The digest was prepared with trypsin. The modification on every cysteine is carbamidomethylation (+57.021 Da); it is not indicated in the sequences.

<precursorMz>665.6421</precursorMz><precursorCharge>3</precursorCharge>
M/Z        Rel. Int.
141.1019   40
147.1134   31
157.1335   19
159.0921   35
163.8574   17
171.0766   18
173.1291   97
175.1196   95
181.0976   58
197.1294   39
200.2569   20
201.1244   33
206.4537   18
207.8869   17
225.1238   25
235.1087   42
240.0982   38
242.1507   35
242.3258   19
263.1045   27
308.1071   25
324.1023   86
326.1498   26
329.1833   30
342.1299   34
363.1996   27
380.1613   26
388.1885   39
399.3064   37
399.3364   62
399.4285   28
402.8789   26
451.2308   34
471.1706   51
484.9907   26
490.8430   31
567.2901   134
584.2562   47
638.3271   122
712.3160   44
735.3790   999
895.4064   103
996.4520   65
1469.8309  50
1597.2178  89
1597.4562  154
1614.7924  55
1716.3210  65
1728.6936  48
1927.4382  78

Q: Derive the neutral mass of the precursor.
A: 1993.904 Da, where the mass equals 3 times (m/z − 1.00728).

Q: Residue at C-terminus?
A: Arginine, i.e. R.

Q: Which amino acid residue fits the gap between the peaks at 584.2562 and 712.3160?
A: Gap of 128.0598 observed, consistent with residue mass 128.0586 for glutamine (Q).

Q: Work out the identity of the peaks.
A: internal-LS-CO at 173.1291, y1 at 175.1196, internal-LS at 201.1244, internal-LQ at 242.1507, internal-CF at 308.1071, b2 at 324.1023, internal-QLS at 329.1833, y3 at 363.1996, b3 at 471.1706, y5 at 567.2901, b4 at 584.2562, y6 at 638.3271, b5 at 712.3160, y7 at 735.3790, y8 at 895.4064, y9 at 996.4520

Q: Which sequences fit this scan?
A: YCFLQLSSTCPAGFTSR
Assignment confidence: confident

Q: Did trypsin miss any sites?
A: None were missed.